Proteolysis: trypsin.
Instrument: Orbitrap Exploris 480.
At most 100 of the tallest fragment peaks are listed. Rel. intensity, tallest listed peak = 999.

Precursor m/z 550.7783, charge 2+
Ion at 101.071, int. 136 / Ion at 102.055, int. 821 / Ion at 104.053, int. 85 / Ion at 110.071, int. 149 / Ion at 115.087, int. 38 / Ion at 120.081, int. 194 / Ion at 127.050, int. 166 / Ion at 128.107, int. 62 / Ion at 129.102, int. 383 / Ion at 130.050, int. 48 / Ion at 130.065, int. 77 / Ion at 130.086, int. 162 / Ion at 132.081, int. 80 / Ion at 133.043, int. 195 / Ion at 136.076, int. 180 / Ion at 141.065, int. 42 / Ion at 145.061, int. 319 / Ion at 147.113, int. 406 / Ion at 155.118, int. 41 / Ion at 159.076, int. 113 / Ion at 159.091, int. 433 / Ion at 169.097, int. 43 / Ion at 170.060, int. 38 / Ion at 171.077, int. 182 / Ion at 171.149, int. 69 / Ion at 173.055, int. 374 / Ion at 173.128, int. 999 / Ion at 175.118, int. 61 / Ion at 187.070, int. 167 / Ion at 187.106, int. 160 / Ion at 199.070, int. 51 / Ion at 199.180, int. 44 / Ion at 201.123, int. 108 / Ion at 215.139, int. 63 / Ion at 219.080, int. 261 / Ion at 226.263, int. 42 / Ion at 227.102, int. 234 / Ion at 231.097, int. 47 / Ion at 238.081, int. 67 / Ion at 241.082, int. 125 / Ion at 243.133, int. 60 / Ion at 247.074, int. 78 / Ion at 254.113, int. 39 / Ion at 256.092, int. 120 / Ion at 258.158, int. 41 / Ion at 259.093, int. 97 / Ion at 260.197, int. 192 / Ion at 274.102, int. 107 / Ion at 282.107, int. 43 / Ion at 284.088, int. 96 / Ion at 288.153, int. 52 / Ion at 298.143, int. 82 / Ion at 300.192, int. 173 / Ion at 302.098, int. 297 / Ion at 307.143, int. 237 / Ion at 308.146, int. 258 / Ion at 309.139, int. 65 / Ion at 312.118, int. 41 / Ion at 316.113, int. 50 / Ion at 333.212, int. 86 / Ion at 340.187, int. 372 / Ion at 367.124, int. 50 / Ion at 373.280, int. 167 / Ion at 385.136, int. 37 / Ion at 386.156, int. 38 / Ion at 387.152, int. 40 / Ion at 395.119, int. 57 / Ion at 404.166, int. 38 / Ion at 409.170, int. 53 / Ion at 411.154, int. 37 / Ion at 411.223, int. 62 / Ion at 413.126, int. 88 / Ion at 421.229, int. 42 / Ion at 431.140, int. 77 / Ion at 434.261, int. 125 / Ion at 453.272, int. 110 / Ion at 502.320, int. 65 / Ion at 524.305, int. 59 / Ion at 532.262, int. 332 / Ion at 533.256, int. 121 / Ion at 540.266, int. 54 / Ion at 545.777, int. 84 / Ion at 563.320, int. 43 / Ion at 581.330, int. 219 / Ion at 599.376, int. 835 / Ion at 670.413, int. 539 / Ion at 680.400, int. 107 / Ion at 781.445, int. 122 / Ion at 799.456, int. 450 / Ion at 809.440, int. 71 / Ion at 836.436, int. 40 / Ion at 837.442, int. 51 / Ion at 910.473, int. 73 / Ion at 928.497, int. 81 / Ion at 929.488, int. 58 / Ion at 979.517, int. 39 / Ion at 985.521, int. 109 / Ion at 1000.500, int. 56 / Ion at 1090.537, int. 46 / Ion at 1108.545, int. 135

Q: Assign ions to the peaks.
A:
  147.113 y1 +K
  260.197 y2 +L
  373.280 y3 +L
  502.320 y4 +E
  599.376 y5 +P
  300.192 y5++
  670.413 y6 +A
  799.456 y7 +E
  928.497 y8 +E
  985.521 y9 +G
  173.055 b2 +N(deam)G
  302.098 b3 +E
  431.140 b4 +E
  129.102 y1-H2O
  130.086 y1-NH3
  781.445 y7-H2O
  284.088 b3-H2O
  413.126 b4-H2O
  145.061 a2
  274.102 a3
  316.113 int(GEE)
  340.187 int(PEL)
  387.152 int(GEEA)
  411.223 int(APEL)
  453.272 int(PELL)
  102.055 immonium E

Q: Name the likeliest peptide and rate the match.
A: N(deam)GEEAPELLK
Probability correct: 99%
Alternatives: nothing close

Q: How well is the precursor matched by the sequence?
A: Since the calculated m/z is 550.7771, the error works out to +2.1 ppm.

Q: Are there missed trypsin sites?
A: No missed sites.

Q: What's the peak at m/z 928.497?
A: The annotation at m/z 928.497 is y8, which stands for the last 8 residues (EEAPELLK), charge 1+.

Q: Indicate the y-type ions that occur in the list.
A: y1, y2, y3, y4, y5, y6, y7, y8 and y9.